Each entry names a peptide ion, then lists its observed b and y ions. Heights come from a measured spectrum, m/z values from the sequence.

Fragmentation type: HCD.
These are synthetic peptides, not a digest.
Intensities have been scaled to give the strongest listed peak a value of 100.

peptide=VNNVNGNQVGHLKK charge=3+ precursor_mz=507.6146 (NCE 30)
147.113	23	y1
214.119	72	b2
275.208	17	y2
328.162	38	b3
388.292	11	y3
427.230	6	b4
462.275	5	y8^2+
490.785	26	y9^2+
525.351	8	y4
541.273	1	b5
547.807	100	y10^2+
582.372	42	y5
597.341	48	y11^2+
654.363	90	y12^2+
681.441	21	y6
711.384	96	y13^2+
809.499	8	y7
923.542	6	y8
980.564	19	y9
1094.607	33	y10
1193.675	2	y11

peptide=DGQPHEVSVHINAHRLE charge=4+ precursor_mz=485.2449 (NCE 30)
148.060	36	y1
173.056	11	b2
261.145	3	y2
301.114	4	b3
370.196	3	y6^2+
417.246	4	y3
426.738	11	y7^2+
495.267	17	y8^2+
514.271	42	y13^3+
544.802	5	y9^2+
546.622	100	y14^3+
554.305	14	y4
588.318	17	y10^2+
608.315	15	y16^3+
625.342	9	y5
637.852	15	y11^2+
702.373	32	y12^2+
739.385	28	y6
770.903	13	y13^2+
819.429	5	y14^2+
852.469	9	y7
989.528	4	y8

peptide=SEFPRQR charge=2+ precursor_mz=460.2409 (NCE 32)
175.119	53	y1
217.082	43	b2
278.669	22	y4^2+
303.178	7	y2
352.204	100	y5^2+
364.150	4	b3
556.331	11	y4
617.304	7	b5
703.400	3	y5

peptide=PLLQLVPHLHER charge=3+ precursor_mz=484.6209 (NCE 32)
175.119	19	y1
211.144	33	b2
324.228	10	b3
346.185	12	y5^2+
394.712	46	y6^2+
441.220	13	y3
444.246	6	y7^2+
452.287	14	b4
554.305	26	y4
564.817	9	y9^2+
565.371	7	b5
621.359	10	y10^2+
677.901	7	y11^2+
788.416	100	y6
887.485	12	y7
1000.569	18	y8

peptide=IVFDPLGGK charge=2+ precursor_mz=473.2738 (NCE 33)
147.113	4	y1
204.134	3	y2
213.160	18	b2
236.150	1	y5^2+
261.156	25	y3
367.198	1	y7^2+
374.240	6	y4
416.732	1	y8^2+
471.293	100	y5
475.255	1	b4
572.308	1	b5
586.320	13	y6
733.388	51	y7
832.456	13	y8